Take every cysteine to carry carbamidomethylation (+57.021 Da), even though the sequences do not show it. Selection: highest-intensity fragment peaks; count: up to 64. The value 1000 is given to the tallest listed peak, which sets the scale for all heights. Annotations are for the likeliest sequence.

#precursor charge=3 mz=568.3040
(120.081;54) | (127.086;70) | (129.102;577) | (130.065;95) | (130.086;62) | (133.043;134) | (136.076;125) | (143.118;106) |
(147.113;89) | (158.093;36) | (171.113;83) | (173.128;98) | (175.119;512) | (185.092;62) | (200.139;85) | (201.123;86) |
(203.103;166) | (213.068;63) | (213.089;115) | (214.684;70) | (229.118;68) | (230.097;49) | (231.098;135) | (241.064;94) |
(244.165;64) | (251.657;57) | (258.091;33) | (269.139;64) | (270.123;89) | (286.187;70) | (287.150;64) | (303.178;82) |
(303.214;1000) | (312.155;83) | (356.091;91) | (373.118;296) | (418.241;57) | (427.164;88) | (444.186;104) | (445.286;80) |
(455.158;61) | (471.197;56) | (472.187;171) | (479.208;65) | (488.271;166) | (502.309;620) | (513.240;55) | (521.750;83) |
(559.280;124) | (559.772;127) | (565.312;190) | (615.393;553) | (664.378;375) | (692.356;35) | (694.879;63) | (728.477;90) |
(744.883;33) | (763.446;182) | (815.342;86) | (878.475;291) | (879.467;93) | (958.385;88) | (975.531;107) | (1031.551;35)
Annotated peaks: 158.093: y1-NH3, 175.119: y1, 251.657: y5++, 286.187: y2-NH3, 287.150: a2, 303.214: y2, 445.286: y4, 471.197: b4-H2O, 472.187: b4-NH3, 479.208: b8-H2O++, 502.309: y5, 615.393: y6, 694.879: y13++, 728.477: y7, 958.385: b8-NH3
Sequence: QWSSKDNEIIGAAKR
Probability: 90%
Runners-up: none
Mods: none
Calculated mass: 1701.8798 Da
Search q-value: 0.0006
Protein match: Vinculin (DPMN_012852, A0A9D4N7T8)
Protein's organism: Dreissena polymorpha
Measured neutral mass: 1701.890 Da
Order not fixed by the main ion series: Q1-W2, S3-E8

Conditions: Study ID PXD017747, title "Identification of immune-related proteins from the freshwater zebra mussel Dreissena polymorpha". Material from Dreissena polymorpha was analysed. Peptides were generated by digestion with trypsin. The spectra were recorded on Q Exactive HF.